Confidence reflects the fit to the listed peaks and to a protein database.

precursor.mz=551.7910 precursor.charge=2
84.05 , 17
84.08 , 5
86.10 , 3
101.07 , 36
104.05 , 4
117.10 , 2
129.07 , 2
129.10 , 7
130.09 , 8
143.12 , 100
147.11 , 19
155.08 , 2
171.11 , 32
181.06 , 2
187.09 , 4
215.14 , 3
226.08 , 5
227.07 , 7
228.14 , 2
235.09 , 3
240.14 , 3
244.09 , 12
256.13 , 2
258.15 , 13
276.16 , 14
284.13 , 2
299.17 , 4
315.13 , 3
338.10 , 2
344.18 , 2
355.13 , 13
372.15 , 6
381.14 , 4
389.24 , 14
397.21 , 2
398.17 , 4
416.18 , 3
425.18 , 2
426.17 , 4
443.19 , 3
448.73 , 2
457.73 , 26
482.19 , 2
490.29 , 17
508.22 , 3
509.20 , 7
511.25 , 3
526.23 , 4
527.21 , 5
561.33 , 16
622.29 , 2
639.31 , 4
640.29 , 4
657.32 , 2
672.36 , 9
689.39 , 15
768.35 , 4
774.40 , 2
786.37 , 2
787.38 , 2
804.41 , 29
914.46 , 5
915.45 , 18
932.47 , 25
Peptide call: AVQDQATLEK
Estimated probability: 99%
Mods: none; Formula: C46H79N13O18; Explained intensity: 81%; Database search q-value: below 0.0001; Protein: Obg-like ATPase homolog (FUG_LOCUS477358, A0A4E9EI42); Position in protein: 190-199; Measured neutral mass: 1101.567 Da; Order not fixed by the main ion series: A1-V2
Peak annotations: imm E-H2O 84.05, imm K-NH3 84.08, imm L/I 86.10, imm Q 101.07, y1-H2O 129.10, y1-NH3 130.09, a2 143.12, y1 147.11, b2 171.11, internal TL 215.14, internal VQ 228.14, internal QD 244.09, y2-H2O 258.15, y2 276.16, b3 299.17, internal DQA 315.13, internal TLE 344.18, internal QDQ 372.15, y3 389.24, internal DQAT 416.18, internal QDQA 443.19, y8-H2O 2+ 457.73, y4 490.29, y5 561.33, y6-NH3 672.36, y6 689.39, y7-NH3 787.38, y7 804.41, y8-H2O 914.46, y8-NH3 915.45, y8 932.47

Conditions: Biological source: Fusarium graminearum. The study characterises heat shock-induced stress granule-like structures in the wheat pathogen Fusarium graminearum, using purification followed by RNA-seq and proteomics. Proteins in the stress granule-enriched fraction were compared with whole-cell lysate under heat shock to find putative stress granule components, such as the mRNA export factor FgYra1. The sample: extract: stress granule-enriched fraction. The proteins had been digested by trypsin. Data were collected on Q Exactive.